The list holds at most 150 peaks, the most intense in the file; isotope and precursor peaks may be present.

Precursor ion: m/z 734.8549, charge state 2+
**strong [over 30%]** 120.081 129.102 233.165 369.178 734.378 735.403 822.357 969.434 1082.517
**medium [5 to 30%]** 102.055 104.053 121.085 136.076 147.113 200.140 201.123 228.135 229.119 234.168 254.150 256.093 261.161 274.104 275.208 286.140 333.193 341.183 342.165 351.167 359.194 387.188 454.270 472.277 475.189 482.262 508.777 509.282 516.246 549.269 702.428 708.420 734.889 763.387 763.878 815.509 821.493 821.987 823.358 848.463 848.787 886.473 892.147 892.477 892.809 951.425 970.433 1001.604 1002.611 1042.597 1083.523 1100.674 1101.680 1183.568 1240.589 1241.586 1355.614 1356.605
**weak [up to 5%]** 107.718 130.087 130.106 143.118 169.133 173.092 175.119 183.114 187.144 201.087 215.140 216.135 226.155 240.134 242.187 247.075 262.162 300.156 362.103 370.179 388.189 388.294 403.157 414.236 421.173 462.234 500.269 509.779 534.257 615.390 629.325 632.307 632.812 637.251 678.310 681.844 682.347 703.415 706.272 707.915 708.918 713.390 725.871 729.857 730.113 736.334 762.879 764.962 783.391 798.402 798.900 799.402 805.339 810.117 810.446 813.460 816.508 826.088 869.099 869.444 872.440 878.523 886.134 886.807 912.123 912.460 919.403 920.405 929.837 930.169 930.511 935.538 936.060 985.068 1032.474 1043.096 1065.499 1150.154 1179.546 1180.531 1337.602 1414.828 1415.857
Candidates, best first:
1) IDGTIFSGESEWK [0.99]
Modified residues: none; Intensity explained: 56%; Bonds covered: 11 of 12; From protein: DNA-directed RNA polymerase subunit beta (rpoB1, Q6LXI9); Species: Methanococcus maripaludis; Neutral mass: 1467.695 Da
Peaks accounted for:
immonium E 102.055
immonium F 120.081
immonium F isotope 121.085
y1-H2O 129.102
y1-NH3 130.087
y1-H2O isotope 130.106
y1 147.113
int(TI-CO) 187.144
a2 201.123
int(TI) 215.140
b2 229.119
int(IF-CO) 233.165
int(IF-CO) isotope 234.168
int(DGT-H2O) 256.093
int(IF) 261.161
int(IF) isotope 262.162
int(DGT) 274.104
b3 286.140
y2 333.193
a4 359.194
b4-H2O 369.178
b4-H2O isotope 370.179
b4 387.188
b4 isotope 388.189
int(FSGE) 421.173
y3 462.234
a5 472.277
b5-H2O 482.262
b5 500.269
y4 549.269
b6-H2O 629.325
y5 678.310
y7-NH3 805.339
y7 822.357
y7 isotope 823.358
y8-H2O 951.425
y8 969.434
y8 isotope 970.433
y9-NH3 1065.499
y9 1082.517
y9 isotope 1083.523
y10 1183.568
y11 1240.589
y11 isotope 1241.586
y12-H2O 1337.602
y12 1355.614

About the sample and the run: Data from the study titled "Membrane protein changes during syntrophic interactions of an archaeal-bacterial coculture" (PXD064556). Species listed for the study: Nitratidesulfovibrio vulgaris str. Hildenborough and Methanococcus maripaludis S2. The study examines how membrane proteins change when the methanogenic archaeon Methanococcus maripaludis grows in syntrophic coculture with the bacterium Desulfovibrio vulgaris. Monocultures of each partner and cocultures were grown anaerobically in CCMA medium to stationary phase, in 5 biological replicates each, and analysed by label-free proteomics. Recorded for this sample: treatment: monoculture; material: whole cells; medium: CCMA medium, anaerobic, 37 °C; time: stationary phase. Proteins were cut into peptides with trypsin. Fragment spectra were generated by HCD and measured on Orbitrap Exploris 480.